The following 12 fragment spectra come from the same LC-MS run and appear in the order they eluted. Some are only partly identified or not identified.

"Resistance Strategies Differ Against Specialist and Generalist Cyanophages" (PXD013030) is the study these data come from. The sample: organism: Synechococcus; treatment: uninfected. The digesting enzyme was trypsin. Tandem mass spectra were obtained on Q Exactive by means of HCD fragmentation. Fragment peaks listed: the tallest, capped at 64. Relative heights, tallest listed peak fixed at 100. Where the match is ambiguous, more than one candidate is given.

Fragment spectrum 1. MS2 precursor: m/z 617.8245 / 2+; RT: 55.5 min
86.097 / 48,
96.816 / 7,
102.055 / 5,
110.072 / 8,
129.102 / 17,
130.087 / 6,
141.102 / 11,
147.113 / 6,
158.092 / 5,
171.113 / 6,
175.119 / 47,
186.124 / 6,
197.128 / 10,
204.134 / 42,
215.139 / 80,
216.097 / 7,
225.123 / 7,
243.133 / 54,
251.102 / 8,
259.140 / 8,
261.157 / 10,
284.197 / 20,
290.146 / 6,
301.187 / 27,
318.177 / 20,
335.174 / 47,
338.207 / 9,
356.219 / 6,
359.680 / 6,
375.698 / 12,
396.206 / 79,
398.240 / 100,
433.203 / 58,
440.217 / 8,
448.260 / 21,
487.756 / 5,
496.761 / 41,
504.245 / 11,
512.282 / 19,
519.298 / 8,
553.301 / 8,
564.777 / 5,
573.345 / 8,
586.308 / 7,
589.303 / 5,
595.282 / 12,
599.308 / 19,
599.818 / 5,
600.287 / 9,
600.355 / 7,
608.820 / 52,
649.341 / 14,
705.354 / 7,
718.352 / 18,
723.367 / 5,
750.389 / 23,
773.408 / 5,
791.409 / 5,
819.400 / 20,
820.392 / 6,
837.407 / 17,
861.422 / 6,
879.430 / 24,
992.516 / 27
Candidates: none found

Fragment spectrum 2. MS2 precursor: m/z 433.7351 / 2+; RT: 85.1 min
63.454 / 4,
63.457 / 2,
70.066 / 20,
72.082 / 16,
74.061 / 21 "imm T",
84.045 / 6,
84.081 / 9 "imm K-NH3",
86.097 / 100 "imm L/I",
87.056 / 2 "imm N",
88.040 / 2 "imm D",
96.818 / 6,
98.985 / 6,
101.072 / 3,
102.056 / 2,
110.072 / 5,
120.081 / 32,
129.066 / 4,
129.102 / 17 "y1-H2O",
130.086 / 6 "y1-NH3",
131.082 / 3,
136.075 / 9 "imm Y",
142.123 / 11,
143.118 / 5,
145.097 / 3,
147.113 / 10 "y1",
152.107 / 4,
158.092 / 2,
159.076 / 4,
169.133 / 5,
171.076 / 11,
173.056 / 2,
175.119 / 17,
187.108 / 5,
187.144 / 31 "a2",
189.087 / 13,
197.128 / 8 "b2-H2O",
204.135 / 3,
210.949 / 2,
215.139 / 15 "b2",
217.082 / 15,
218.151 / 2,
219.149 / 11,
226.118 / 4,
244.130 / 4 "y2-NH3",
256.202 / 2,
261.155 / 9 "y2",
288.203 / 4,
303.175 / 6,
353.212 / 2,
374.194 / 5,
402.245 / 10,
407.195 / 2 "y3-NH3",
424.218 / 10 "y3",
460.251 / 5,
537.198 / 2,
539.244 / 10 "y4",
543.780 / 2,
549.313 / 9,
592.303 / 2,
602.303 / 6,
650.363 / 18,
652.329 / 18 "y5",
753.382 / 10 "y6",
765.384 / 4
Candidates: {"LTLDYNK": "99%"}

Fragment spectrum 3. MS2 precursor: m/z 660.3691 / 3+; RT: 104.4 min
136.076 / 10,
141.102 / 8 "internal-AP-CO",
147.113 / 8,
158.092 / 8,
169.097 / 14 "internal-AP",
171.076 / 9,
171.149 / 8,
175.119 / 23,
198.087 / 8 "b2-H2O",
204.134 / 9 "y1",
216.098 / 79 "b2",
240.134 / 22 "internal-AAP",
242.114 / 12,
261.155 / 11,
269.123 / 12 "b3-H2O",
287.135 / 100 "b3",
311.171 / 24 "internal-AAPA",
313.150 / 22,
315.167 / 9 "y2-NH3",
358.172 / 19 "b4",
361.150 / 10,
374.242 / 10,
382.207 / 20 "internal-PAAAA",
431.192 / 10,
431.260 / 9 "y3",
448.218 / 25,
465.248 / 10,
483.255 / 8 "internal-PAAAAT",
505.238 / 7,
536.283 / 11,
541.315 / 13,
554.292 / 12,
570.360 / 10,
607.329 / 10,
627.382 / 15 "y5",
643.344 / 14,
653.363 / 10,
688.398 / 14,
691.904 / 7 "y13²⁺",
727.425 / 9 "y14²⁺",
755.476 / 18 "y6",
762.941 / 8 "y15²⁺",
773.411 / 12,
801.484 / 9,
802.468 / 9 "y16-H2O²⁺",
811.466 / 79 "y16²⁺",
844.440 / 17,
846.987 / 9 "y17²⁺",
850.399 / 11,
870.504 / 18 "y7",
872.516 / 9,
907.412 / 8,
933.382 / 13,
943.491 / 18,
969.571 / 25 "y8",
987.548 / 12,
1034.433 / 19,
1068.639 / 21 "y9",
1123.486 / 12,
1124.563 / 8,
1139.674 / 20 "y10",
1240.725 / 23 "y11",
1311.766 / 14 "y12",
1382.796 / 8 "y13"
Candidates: {"TNAAPAAAATAVVDKPVVQK[Carbamidomethyl]": "55%", "TNAAPAAAATAVVDK[Carbamidomethyl]PVVQK": "10%"}

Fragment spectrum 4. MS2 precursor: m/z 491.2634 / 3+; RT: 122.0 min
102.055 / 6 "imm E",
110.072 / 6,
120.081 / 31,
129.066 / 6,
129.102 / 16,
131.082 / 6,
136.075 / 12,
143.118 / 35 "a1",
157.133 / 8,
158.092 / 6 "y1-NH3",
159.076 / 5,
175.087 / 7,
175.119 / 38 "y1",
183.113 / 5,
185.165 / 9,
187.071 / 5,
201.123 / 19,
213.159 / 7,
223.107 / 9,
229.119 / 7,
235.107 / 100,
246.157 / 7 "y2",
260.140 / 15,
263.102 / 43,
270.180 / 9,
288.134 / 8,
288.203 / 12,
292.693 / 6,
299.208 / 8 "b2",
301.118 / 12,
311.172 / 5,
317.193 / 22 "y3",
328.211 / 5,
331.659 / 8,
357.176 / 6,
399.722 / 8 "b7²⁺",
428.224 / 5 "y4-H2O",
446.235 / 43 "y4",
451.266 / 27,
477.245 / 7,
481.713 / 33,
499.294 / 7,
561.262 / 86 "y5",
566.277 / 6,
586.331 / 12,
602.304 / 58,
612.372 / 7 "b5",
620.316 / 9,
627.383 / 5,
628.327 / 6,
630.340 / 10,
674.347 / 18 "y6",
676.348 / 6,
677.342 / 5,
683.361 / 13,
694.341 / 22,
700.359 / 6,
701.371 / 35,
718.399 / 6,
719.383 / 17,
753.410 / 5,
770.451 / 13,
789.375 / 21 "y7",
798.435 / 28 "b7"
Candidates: {"[Carbamidomethyl]-LKEALADLDEAAR": "45%", "LK[Carbamidomethyl]EALADLDEAAR": "25%"}

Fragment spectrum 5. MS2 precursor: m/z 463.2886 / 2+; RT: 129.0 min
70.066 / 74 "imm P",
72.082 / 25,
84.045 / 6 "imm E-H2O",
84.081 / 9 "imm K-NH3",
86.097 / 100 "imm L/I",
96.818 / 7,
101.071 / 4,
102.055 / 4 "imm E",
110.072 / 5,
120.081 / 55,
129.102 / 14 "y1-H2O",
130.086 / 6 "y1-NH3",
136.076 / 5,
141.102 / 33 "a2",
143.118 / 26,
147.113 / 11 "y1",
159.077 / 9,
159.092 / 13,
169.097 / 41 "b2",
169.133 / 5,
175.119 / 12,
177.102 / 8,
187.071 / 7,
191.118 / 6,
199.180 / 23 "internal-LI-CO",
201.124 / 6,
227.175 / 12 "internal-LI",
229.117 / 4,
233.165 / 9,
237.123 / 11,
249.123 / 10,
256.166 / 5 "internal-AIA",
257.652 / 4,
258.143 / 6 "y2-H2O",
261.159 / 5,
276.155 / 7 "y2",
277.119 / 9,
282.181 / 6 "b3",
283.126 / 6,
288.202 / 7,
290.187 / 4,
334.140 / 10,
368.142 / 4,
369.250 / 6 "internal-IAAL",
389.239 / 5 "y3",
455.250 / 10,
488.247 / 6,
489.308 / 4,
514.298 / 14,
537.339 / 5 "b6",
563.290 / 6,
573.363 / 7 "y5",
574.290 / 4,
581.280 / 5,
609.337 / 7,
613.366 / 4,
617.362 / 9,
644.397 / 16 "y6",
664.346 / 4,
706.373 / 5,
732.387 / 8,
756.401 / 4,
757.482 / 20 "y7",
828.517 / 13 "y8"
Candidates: {"PAIAALIEK": "99%"}

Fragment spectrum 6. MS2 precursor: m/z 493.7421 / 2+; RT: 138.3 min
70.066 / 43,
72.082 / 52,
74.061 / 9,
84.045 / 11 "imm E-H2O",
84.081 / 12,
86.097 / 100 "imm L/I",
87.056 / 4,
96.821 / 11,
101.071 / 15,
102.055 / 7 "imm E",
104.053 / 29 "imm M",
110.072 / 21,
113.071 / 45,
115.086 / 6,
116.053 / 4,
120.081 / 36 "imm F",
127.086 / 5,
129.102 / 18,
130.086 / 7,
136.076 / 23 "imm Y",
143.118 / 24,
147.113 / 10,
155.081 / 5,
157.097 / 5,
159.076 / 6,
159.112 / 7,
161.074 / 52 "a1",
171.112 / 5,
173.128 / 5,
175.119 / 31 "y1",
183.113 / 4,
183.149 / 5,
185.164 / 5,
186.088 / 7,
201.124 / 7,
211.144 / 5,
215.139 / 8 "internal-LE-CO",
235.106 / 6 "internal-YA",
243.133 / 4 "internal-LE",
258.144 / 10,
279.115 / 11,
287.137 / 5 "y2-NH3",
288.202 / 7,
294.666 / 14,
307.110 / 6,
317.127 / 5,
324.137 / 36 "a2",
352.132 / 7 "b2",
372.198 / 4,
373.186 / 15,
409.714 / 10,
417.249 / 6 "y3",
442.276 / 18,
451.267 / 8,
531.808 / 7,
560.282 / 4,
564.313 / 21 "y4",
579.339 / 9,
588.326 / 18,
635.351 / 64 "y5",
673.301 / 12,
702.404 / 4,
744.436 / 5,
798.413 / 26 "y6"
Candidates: {"[Carbamidomethyl]-MYAFLER": "70%", "M[Carbamidomethyl]YAFLER": "20%"}

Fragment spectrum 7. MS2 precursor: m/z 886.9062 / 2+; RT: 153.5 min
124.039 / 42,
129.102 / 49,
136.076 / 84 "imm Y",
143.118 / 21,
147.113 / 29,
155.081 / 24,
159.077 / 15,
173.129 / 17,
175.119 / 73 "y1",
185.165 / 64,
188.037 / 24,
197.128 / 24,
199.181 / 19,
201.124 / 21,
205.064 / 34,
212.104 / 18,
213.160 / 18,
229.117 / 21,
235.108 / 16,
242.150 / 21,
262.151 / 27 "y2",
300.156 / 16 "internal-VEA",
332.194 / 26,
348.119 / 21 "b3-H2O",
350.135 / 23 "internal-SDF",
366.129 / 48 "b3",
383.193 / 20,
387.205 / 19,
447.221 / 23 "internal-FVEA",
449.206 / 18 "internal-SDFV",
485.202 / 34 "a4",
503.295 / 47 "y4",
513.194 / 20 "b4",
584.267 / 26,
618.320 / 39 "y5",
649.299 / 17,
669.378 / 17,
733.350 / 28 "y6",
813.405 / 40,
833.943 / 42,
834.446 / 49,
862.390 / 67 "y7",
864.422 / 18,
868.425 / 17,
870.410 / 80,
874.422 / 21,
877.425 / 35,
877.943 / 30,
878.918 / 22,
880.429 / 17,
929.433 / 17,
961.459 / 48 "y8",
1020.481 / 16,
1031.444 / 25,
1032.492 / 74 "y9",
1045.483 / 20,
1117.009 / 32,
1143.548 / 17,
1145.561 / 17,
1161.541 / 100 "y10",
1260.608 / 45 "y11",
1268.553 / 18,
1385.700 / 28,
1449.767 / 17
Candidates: {"YSDFVEAVEDN[Deamidated]QISR": "95%"}

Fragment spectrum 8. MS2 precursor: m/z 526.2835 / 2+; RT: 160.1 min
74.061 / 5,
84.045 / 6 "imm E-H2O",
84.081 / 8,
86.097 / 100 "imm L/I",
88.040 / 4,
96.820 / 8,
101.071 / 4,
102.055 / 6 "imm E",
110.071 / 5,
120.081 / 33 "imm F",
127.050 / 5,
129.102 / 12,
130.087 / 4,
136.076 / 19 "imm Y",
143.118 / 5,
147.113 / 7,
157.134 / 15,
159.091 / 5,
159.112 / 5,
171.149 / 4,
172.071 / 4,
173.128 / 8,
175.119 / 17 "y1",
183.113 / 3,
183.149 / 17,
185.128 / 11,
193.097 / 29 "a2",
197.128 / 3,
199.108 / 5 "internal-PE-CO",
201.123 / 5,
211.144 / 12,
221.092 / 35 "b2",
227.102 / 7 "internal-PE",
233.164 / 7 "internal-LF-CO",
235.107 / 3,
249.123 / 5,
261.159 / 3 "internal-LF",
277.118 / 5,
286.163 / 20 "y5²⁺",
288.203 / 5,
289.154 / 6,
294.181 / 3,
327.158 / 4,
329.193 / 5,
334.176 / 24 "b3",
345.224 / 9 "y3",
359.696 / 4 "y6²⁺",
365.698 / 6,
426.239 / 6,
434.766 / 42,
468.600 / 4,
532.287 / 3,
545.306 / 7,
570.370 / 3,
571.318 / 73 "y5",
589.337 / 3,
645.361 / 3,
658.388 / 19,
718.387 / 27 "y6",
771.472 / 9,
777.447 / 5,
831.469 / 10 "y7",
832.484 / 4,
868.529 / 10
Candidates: {"GYLFPEIGR": "95%"}

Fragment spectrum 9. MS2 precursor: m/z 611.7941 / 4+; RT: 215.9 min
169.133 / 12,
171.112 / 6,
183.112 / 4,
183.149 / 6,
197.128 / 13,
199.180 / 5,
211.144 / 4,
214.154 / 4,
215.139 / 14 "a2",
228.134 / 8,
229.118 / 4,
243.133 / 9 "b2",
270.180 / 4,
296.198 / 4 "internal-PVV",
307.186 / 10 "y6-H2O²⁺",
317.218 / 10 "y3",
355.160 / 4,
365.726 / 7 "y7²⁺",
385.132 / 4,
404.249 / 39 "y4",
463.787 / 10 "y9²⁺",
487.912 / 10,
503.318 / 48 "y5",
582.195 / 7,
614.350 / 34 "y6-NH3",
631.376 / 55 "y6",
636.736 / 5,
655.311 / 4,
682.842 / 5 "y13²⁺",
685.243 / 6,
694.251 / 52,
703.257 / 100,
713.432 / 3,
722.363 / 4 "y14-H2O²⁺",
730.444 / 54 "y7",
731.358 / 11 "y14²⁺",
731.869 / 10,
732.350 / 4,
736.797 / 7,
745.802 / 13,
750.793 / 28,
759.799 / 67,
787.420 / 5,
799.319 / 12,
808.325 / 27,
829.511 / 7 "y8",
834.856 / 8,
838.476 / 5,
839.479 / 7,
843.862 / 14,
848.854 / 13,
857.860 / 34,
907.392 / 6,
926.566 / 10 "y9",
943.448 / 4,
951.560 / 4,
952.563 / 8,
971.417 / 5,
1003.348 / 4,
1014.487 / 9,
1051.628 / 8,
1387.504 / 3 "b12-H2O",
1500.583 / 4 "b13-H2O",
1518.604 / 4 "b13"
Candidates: {"ELLDSYDFPGDDIPVVQVSGLK + a calcium ion in place of two protons (+37.947 Da) (site open)": "40%"}

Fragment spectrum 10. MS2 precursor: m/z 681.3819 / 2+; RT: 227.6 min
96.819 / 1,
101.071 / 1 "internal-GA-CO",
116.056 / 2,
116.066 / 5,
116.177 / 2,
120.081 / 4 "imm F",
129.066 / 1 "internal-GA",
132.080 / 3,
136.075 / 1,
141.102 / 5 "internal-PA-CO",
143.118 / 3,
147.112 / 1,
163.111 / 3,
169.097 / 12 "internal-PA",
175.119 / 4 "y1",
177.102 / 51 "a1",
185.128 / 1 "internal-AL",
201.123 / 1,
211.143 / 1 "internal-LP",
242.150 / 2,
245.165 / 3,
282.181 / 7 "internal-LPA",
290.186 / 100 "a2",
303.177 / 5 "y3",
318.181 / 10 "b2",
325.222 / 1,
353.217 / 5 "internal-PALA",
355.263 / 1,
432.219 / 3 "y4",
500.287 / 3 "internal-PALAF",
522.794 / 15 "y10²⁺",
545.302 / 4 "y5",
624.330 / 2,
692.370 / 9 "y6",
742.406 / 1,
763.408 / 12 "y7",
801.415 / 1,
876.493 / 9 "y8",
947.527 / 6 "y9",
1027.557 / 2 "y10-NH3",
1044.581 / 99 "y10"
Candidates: {"[Carbamidomethyl]-FLPALAFIEGAR": "70%"}

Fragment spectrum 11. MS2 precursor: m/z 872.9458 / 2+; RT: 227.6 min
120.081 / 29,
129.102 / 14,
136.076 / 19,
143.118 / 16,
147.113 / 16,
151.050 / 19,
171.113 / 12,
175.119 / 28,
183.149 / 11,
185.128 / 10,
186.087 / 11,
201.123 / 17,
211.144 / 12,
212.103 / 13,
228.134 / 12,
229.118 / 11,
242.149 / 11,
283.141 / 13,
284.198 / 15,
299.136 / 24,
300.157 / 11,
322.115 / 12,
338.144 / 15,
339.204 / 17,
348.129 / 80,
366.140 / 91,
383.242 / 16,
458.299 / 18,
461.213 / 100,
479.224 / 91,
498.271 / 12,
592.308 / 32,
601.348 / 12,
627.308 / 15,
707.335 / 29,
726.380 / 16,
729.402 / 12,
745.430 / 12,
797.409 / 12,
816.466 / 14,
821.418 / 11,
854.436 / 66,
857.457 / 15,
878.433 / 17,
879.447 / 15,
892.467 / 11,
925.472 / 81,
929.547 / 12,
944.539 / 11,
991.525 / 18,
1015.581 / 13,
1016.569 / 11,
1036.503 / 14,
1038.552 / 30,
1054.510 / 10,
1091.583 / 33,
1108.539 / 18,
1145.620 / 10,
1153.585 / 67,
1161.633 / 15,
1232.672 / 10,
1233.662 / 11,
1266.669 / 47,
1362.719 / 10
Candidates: unassigned

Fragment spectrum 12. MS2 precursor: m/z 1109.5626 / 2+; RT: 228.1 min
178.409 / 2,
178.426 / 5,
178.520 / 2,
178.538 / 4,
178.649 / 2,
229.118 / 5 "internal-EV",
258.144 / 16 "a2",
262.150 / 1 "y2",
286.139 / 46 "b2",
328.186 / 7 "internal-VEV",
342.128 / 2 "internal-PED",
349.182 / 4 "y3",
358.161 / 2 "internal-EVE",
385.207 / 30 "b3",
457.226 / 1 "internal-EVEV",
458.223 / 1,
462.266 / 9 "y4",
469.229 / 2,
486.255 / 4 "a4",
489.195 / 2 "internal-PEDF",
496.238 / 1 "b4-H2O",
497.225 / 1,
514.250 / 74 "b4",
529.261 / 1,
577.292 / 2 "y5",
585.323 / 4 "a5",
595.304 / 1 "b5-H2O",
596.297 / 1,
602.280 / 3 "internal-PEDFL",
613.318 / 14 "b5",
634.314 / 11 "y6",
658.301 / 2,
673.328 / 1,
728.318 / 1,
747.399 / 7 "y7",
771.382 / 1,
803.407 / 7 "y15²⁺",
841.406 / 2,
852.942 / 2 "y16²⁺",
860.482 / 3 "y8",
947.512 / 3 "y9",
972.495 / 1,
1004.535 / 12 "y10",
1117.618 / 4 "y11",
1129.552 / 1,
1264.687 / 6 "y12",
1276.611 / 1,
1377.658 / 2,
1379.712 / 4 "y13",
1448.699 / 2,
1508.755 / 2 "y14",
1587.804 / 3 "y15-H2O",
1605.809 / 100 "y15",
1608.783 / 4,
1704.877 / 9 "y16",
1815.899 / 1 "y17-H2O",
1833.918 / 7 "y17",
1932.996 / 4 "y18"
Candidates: {"[Carbamidomethyl]-VEVEVPEDFLGSIIGDLSSR": "50%", "VE[Carbamidomethyl]VEVPEDFLGSIIGDLSSR": "20%"}